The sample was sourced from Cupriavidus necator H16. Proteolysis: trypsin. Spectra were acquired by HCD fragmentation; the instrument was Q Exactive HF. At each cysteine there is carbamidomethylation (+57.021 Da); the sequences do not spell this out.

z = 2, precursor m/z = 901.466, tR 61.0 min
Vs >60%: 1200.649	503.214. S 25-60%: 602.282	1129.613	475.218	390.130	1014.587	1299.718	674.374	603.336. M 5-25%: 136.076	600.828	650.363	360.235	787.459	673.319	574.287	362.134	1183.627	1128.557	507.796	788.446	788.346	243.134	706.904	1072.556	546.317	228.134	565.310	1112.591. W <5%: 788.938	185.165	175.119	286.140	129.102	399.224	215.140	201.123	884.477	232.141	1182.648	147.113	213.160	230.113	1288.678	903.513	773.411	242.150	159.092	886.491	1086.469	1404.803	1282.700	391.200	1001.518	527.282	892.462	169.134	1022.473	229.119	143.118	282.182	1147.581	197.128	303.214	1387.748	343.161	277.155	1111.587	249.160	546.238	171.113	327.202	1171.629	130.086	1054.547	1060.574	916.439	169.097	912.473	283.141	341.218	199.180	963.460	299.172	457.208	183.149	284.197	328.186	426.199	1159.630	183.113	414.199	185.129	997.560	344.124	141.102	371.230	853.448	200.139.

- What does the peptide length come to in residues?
  16 residues.

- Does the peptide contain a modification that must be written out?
  Modified: yes (cyclisation to pyroglutamate on the N-terminus).

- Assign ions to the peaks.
  y1: 147.11
y2: 303.21
y3: 360.24
y4: 546.32
y5: 603.34
y6: 674.37
y7: 787.46
y9: 1014.59
y9^2+: 507.80
y10: 1129.61
y10^2+: 565.31
y11: 1200.65
y11^2+: 600.83
y12: 1299.72
y12^2+: 650.36
y13^2+: 706.90
b3: 390.13
b4: 503.21
b5: 602.28
b6: 673.32
b7: 788.35
b10: 1128.56
y1-H2O: 129.10
y1-NH3: 130.09
y8-NH3: 884.48
y9-NH3: 997.56
y10-NH3: 1112.59
y11-H2O: 1182.65
y11-NH3: 1183.63
y12-NH3: 1282.70
a3: 362.13
a4: 475.22
a5: 574.29
parent-H2O^2+: 892.46
int VA-CO: 143.12
int VA: 171.11
int LA: 185.13
int LV-CO: 185.17
int IN-CO: 200.14
int DI-CO: 201.12
int LV: 213.16
int IN: 228.13
int DI: 229.12
int LAG: 242.15
int YL-CO: 249.16
int YL: 277.16
int LVA: 284.20
int VAD: 286.14
int NLA: 299.17
int INL: 341.22
int DIN: 343.16
int LVAD: 399.22
int ADIN: 414.20
imm Y: 136.08
imm W: 159.09

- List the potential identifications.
  (pyro)-QDYLVADINLAGWGRK
P(correct): 99%

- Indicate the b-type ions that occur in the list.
  b3, b4, b5, b6, b7 and b10.

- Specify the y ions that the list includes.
  y1, y2, y3, y4, y5, y6, y7, y9, y10, y11, y12 and y13.

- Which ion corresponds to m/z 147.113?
  At m/z 147.113: y1, corresponding to the last residue (K), charge 1+.